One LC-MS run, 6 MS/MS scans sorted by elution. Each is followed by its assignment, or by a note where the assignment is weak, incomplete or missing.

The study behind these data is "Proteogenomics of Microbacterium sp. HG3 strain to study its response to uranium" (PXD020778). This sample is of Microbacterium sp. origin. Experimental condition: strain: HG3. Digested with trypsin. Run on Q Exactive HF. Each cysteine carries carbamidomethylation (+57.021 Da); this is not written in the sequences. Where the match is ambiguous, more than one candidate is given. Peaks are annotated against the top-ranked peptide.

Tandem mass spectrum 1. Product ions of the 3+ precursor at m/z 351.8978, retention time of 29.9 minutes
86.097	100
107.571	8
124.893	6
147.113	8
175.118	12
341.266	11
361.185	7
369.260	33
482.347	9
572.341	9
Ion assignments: 86.10 -> imm(L/I) | 369.26 -> b3 | 341.27 -> a3 | 572.34 -> y6 | 482.35 -> b4 | 147.11 -> y1
Best match: RLVIPAGSLK, 0.90
Precursor error: +0.9 ppm
Share of listed intensity explained: 84%

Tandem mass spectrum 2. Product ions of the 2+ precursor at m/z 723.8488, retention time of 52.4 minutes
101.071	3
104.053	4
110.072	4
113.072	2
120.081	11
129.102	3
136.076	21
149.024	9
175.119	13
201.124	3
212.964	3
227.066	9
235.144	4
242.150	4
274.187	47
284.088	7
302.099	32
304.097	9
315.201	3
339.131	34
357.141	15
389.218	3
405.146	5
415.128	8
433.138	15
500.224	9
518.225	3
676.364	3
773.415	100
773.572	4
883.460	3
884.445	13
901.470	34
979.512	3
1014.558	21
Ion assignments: 773.42 -> y7 | 274.19 -> y2 | 901.47 -> y8 | 302.10 -> b3 | 1014.56 -> y9 | 433.14 -> b4 | 175.12 -> y1 | 884.45 -> y8-17 | 304.10 -> int(DGM) | 227.07 -> b2-18 | 415.13 -> b4-18 | 284.09 -> b3-18 | 405.15 -> a4 | 242.15 -> int(IQ) | 104.05 -> imm(M) | 101.07 -> imm(Q) | 883.46 -> y8-18 | 676.36 -> y6 | 201.12 -> int(SI) | 389.22 -> y3
Best match: EDGMIQPSSIDVR, 0.99
Precursor error: +0.7 ppm
Share of listed intensity explained: 72%

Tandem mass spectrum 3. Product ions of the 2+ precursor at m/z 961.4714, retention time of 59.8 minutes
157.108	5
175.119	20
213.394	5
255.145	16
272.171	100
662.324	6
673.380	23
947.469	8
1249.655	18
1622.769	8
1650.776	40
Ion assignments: 272.17 -> y2 | 1650.78 -> b15 | 175.12 -> y1 | 255.15 -> y2-17 | 947.47 -> y7 | 662.32 -> y5 | 157.11 -> y1-18
Best match: GIPTSGFLSDRENFEPR, 0.45 / GIPSSGFLTDRENFEPR, 0.45

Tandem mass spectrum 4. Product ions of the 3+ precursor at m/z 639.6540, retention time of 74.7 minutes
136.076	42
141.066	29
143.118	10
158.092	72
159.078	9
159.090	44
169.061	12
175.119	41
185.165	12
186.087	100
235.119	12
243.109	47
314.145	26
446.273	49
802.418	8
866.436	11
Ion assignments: 186.09 -> b2 | 158.09 -> a2 | 446.27 -> y4 | 243.11 -> b3 | 175.12 -> y1 | 141.07 -> int(TG-18) | 314.15 -> b4 | 169.06 -> b2-17 | 866.44 -> y16(2+) | 159.08 -> int(TG) | 802.42 -> y14(2+)
Best match: NAGAMGLEDELVRDTGLR, 0.90
Precursor error: -1.0 ppm
Share of listed intensity explained: 77%

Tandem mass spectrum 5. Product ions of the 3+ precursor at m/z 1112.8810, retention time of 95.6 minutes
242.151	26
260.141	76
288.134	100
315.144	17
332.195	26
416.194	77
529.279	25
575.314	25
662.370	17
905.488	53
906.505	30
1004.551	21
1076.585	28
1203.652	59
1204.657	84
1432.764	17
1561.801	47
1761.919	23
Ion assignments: 288.13 -> b2 | 416.19 -> b3 | 260.14 -> a2 | 1561.80 -> b14-18 | 332.20 -> y3 | 242.15 -> int(QL) | 575.31 -> y5 | 529.28 -> b4 | 315.14 -> int(WQ)
Best match: TWQLSTVQVDPNLPERFDLEFMDKDGQK, 0.60

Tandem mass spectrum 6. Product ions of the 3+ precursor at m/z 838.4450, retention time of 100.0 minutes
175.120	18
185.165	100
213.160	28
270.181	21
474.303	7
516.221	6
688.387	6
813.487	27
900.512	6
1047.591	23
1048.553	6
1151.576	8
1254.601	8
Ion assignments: 185.17 -> a2 | 213.16 -> b2 | 813.49 -> y7 | 1047.59 -> y9 | 270.18 -> b3 | 175.12 -> y1 | 474.30 -> y4 | 900.51 -> y8
Best match: IVGAWNTQRPDLDFSPLEVLSR, 0.90
Precursor error: +2.3 ppm
Share of listed intensity explained: 87%